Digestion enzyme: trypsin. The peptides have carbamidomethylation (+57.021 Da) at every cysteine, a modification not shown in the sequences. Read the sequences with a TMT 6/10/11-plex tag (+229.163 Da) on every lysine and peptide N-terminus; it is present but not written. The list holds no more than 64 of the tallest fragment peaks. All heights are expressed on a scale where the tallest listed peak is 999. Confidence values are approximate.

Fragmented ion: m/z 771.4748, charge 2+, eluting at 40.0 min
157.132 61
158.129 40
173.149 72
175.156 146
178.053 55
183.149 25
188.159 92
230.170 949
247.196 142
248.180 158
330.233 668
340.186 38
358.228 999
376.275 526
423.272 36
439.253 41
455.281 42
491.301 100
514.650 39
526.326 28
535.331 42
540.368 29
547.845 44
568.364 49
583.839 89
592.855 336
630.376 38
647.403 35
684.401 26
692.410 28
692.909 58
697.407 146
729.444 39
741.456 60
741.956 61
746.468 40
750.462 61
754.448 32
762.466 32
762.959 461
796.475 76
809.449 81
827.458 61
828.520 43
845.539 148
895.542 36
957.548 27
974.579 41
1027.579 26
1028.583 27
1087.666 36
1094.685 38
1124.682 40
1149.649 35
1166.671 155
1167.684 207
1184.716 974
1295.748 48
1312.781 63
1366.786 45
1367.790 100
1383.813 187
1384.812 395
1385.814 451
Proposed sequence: QPLEVVRDK
Certainty: 99%
Mods: only the fixed ones | Calculated mass: 1540.9343 Da | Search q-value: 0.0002 | Measured neutral mass: 1540.935 Da | Residues the ladder does not order: none
Explained peaks:
| m/z | ion |
|---|---|
| 230.170 | whole tag |
| 330.233 | a1 |
| 340.186 | int(PLE) |
| 358.228 | b1 |
| 376.275 | y1 |
| 423.272 | y5²⁺ |
| 439.253 | int(PLEV) |
| 455.281 | b2 |
| 491.301 | y2 |
| 526.326 | b7²⁺ |
| 535.331 | y7-H2O²⁺ |
| 540.368 | a3 |
| 568.364 | b3 |
| 583.839 | b8²⁺ |
| 630.376 | y3-NH3 |
| 647.403 | y3 |
| 697.407 | b4 |
| 729.444 | y4-NH3 |
| 746.468 | y4 |
| 762.466 | parent-H2O²⁺ |
| 762.959 | parent-NH3²⁺ |
| 796.475 | b5 |
| 845.539 | y5 |
| 895.542 | b6 |
| 957.548 | y6-NH3 |
| 974.579 | y6 |
| 1087.666 | y7 |
| 1149.649 | b8-NH3 |
| 1166.671 | b8 |
| 1167.684 | y8-NH3 |
| 1184.716 | y8 |